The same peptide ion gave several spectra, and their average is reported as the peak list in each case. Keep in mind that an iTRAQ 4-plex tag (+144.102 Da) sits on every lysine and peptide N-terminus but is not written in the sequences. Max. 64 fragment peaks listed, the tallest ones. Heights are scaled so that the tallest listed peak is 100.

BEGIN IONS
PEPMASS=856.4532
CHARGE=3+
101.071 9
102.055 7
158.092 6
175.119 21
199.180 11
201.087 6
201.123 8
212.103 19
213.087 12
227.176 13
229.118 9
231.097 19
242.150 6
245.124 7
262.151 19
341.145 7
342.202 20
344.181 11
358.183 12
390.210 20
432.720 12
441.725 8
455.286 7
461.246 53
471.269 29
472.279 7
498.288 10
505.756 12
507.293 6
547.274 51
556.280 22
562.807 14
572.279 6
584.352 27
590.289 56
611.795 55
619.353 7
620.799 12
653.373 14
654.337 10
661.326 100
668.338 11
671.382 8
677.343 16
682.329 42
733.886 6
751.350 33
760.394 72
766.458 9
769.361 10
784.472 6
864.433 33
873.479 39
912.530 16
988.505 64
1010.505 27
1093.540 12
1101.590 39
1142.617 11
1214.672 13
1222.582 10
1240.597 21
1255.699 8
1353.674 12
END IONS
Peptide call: SGS(ph)LLSLQTELLLDLVAEAQSR
Est. probability: 75%
Runners-up: S(ph)GSLLSLQTELLLDLVAEAQSR, 20%
The fragments leave the site open.
Taxon: Mus musculus
Fragment ions (top candidate): 101.07 is imm(Q), 102.06 is imm(E), 158.09 is y1-NH3+, 175.12 is y1+, 199.18 is int. LL-CO, 201.09 is int. AE, 201.12 is int. LS, 213.09 is int. TE-H2O, 227.18 is int. LL, 229.12 is int. LD, 231.10 is int. TE, 242.15 is int. LQ, 245.12 is y2-NH3+, 262.15 is y2+, 342.20 is int. LLD, 344.18 is int. TEL, 358.18 is b3-H3PO4+, 390.21 is y3+, 455.29 is int. LLLD, 461.25 is y4+, 471.27 is b4-H3PO4+, 472.28 is b4-H3PO4+ isotope, 572.28 is y5-H2O+, 584.35 is b5-H3PO4+, 590.29 is y5+, 654.34 is a5+, 661.33 is y6+, 671.38 is b6-H3PO4+, 682.33 is b5+, 751.35 is b6-H2O+, 760.39 is y7+, 769.36 is b6+, 784.47 is b7-H3PO4+, 864.43 is b7-H2O+, 873.48 is y8+, 912.53 is b8-H3PO4+, 988.51 is y9+, 1010.51 is b8+, 1093.54 is b9-H2O+, 1101.59 is y10+, 1142.62 is b10-H3PO4+, 1214.67 is y11+, 1222.58 is b10-H2O+, 1240.60 is b10+, 1255.70 is b11-H3PO4+, 1353.67 is b11+

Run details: Material from Mus musculus was analysed. Frag. method: HCD.